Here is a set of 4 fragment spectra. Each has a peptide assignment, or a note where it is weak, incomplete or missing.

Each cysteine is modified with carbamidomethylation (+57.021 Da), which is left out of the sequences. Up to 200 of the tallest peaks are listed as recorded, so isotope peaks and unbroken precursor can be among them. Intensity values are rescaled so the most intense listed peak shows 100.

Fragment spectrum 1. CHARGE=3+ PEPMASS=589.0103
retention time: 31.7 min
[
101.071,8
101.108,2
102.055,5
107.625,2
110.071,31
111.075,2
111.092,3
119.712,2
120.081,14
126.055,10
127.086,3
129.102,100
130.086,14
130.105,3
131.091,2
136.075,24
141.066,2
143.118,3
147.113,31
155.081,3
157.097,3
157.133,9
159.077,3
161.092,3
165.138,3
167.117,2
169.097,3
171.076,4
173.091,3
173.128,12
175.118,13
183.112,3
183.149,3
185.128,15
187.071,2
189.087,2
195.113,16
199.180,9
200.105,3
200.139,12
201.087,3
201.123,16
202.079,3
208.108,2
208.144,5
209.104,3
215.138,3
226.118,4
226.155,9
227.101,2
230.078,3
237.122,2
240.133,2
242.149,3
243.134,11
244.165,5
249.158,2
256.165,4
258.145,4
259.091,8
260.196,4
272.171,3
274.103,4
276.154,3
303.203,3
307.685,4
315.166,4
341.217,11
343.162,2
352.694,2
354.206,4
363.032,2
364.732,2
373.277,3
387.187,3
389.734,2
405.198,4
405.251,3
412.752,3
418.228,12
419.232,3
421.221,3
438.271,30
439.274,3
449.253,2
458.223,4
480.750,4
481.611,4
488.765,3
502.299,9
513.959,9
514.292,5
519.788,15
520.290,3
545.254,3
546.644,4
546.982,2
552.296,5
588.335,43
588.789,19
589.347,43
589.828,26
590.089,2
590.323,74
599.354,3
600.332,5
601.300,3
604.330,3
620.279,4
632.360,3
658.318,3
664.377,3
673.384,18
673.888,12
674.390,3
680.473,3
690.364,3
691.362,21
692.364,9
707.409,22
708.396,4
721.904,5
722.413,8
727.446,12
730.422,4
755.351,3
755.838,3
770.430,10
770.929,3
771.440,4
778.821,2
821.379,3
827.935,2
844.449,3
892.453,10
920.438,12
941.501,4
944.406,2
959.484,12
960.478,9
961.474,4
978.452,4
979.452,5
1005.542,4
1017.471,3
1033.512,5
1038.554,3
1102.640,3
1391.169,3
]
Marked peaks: 129.102 y1-H2O | 147.113 y1 | 110.071 immonium H | 438.271 y4 | 707.409 y7 | 673.384 y13++ | 519.788 y10++ | 130.086 y1-NH3 | 727.446 b7 | 673.888 y13++ isotope | 341.217 y3 | 770.430 y15++ | 226.155 b2 | 513.959 y15+++ | 502.299 int PPPPL | 208.144 b2-H2O | 244.165 y2 | 721.904 y14++ | 514.292 y15+++ isotope | 354.206 y7++ | 481.611 y14+++ | 307.685 b6++ | 664.377 b13++ | 770.929 y15++ isotope | 520.290 y10++ isotope | 599.354 int PPPPPL | 439.274 y4 isotope | 130.105 y1-H2O isotope | 412.752 b8++ | 405.251 int PPPL | 674.390 y13++ 2nd isotope | 111.075 immonium H isotope | 101.108 a1 | 131.091 y1-NH3 isotope
Proposed sequence: KPPPPPLPPHPATPPPK - 0.99

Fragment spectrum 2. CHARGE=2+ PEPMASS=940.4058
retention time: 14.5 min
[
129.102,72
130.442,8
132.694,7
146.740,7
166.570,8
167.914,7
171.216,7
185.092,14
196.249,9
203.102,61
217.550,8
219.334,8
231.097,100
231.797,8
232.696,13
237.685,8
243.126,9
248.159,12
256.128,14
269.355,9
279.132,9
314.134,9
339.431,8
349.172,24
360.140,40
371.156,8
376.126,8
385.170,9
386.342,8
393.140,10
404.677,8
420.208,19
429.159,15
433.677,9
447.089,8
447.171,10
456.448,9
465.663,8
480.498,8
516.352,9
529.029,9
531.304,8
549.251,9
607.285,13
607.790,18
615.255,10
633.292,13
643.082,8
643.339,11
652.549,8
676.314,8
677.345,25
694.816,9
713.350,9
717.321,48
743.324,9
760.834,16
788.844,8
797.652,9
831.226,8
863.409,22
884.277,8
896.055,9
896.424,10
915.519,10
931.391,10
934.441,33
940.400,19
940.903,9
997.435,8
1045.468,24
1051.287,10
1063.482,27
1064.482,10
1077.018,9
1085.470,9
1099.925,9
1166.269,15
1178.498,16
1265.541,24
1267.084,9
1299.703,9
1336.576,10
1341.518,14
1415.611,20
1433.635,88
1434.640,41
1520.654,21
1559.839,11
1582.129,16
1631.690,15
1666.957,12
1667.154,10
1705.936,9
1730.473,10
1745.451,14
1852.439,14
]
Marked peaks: 231.097 b2 | 1433.635 y14 | 203.102 a2 | 717.321 y14++ | 1434.640 y14 isotope | 360.140 b3 | 934.441 y9 | 1063.482 y10 | 677.345 y6 | 1045.468 y10-H2O | 349.172 y3 | 1265.541 y12 | 863.409 y8 | 1520.654 y15 | 1415.611 y14-H2O | 420.208 y4 | 940.400 parent++ | 760.834 y15++ | 1178.498 y11 | 1631.690 y16-H2O | 429.159 b4-H2O | 185.092 int SP | 256.128 int SPA | 931.391 parent-H2O++ | 447.171 b4 | 1336.576 y13 | 615.255 b6 | 1064.482 y10 isotope | 549.251 y5 | 314.134 int ESP | 385.170 int ESPA | 940.903 parent++ isotope | 371.156 int PASD
Proposed sequence: TEESPASDEAGEKEAKSD - 0.99

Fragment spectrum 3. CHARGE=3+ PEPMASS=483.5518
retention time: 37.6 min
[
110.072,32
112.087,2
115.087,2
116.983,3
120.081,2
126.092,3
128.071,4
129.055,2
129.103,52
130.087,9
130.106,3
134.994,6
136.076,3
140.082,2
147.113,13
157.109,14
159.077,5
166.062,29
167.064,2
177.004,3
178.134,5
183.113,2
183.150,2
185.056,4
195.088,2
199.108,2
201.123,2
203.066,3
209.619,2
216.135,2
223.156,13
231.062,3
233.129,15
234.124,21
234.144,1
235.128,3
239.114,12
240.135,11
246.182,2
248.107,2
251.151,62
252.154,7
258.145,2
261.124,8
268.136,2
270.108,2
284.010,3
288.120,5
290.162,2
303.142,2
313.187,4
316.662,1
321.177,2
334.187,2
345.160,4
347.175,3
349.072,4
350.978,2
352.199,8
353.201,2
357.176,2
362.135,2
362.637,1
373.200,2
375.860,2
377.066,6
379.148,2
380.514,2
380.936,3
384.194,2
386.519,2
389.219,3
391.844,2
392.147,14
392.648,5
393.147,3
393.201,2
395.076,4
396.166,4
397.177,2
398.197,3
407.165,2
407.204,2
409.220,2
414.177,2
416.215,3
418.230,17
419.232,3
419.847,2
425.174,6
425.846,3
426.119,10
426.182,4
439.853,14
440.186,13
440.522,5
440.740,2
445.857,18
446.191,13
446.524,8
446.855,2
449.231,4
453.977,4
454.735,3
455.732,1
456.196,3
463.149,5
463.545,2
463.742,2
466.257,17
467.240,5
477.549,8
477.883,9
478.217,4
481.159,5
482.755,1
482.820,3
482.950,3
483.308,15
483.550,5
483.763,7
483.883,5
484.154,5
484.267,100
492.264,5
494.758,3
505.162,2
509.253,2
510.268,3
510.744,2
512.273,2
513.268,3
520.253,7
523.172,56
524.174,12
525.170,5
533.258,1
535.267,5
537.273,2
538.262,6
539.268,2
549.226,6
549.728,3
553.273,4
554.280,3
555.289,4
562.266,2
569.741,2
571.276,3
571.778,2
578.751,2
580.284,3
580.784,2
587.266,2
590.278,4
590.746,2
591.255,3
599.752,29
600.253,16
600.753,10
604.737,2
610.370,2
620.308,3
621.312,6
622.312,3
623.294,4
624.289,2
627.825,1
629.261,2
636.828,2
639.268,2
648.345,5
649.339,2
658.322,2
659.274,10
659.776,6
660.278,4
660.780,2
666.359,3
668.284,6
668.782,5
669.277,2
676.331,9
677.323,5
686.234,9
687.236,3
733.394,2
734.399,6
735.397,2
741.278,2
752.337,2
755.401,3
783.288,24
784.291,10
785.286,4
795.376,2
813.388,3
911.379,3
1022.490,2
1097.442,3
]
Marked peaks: 251.151 b2 | 523.172 y4 | 110.072 immonium H | 599.752 y10++ | 783.288 y6 | 445.857 y11+++ | 600.253 y10++ isotope | 223.156 a2 | 446.191 y11+++ isotope | 524.174 y4 isotope | 659.274 y11-H2O++ | 784.291 y6 isotope | 600.753 y10++ 2nd isotope | 686.234 y5 | 477.883 parent-NH3+++ | 477.549 parent-H2O+++ | 352.199 b3 | 446.524 y11+++ 2nd isotope | 520.253 b5-H2O | 252.154 b2 isotope | 668.284 y11++ | 538.262 b5 | 659.776 y11-H2O++ isotope | 425.174 int HTGE | 549.226 y9++ | 668.782 y11++ isotope | 483.883 parent+++ isotope | 483.550 parent+++ | 648.345 b6-H2O | 478.217 parent-NH3+++ isotope | 660.278 y11-H2O++ 2nd isotope | 911.379 y7 | 136.076 immonium Y | 687.236 y5 isotope | 549.728 y9++ isotope | 1097.442 y9 | 666.359 b6 | 454.735 b8-H2O++ | 456.196 y7++ | 463.742 b8++ | 334.187 b3-H2O | 505.162 y4-H2O | 373.200 b7-H2O++ | 590.746 y10-H2O++ | 353.201 b3 isotope | 446.855 y11+++ 3rd isotope | 539.268 b5 isotope | 660.780 y11-H2O++ 3rd isotope | 409.220 b4
Proposed sequence: LHTGEKPYECSQ - 0.45; alternatively IHTGEKPYECSQ - 0.45

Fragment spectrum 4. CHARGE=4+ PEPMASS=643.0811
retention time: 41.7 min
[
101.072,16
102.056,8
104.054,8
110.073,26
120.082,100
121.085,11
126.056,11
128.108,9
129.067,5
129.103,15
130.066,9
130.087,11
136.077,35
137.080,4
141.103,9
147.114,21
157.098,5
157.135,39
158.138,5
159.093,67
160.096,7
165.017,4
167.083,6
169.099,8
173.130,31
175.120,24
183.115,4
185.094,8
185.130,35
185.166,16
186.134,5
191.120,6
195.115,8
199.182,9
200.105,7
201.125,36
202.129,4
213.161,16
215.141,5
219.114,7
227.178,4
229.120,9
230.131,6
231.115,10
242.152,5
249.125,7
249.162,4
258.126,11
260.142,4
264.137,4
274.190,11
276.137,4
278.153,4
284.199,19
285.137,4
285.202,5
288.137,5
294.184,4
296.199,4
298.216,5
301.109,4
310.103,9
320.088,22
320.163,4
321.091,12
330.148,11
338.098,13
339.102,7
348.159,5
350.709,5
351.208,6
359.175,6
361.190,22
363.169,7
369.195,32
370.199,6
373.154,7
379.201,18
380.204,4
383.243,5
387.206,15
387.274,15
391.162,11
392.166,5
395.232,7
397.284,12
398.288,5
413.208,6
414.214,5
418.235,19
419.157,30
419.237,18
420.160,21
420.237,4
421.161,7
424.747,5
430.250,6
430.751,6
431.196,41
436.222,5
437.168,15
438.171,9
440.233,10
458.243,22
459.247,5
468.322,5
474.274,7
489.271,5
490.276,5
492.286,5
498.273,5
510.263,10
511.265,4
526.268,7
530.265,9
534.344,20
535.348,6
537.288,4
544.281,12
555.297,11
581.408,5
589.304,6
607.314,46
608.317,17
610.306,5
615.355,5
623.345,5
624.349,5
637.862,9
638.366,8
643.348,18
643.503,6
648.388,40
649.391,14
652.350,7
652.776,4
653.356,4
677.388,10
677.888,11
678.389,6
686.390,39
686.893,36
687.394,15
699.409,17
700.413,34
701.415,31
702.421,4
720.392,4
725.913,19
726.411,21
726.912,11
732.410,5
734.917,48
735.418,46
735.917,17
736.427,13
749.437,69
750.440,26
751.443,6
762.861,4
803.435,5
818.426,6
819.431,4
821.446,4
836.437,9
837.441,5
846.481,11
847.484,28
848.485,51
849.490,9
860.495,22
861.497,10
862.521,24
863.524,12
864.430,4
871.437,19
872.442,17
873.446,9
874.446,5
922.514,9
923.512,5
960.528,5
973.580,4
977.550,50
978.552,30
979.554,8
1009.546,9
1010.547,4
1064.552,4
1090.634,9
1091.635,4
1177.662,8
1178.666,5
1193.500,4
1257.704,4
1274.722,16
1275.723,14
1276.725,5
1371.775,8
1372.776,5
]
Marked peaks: 120.082 immonium F | 749.437 y6 | 159.093 immonium W | 977.550 y8 | 734.917 y13++ | 607.314 int PPPSID | 735.418 y13++ isotope | 648.388 y5 | 686.390 y12++ | 686.893 y12++ isotope | 369.195 int VTW-H2O | 978.552 y8 isotope | 750.440 y6 isotope | 175.120 y1 | 862.521 y7 | 458.243 int VTWA | 726.411 y13-NH3++ | 534.344 y4 | 725.913 y13-H2O++ | 379.201 int PPPS | 608.317 int PPPSID isotope | 735.917 y13++ 2nd isotope | 1274.722 y11 | 687.394 y12++ 2nd isotope | 387.274 y3 | 387.206 int VTW | 649.391 y5 isotope | 1275.723 y11 isotope | 863.524 y7 isotope | 677.888 y12-H2O++ isotope | 274.190 y2 | 726.912 y13-NH3++ isotope | 121.085 immonium F isotope | 510.263 int PPSID | 677.388 y12-H2O++ | 637.862 y11++ | 1090.634 y9 | 1177.662 y10 | 979.554 y8 2nd isotope | 1371.775 y12 | 638.366 y11++ isotope | 104.054 immonium M | 395.232 int PPSI | 363.169 int TNF | 160.096 immonium W isotope | 474.274 int NFLV | 413.208 int PSID | 678.389 y12-H2O++ 2nd isotope | 751.443 y6 2nd isotope | 535.348 y4 isotope | 370.199 int VTW-H2O isotope | 359.175 int TWA | 459.247 int VTWA isotope | 1372.776 y12 isotope | 623.345 int PPSIDL | 1178.666 y10 isotope | 1276.725 y11 2nd isotope | 492.286 int PPPSI | 732.410 y6-NH3 | 960.528 y8-NH3 | 1091.635 y9 isotope | 511.265 int PPSID isotope | 380.204 int PPPS isotope | 1257.704 y11-NH3
Proposed sequence: [+43.0058]-PDTMRVTWAPPPSIDLTNFLVR - 0.90

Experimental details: Origin (species): Homo sapiens. The technique used to fragment the peptides was HCD.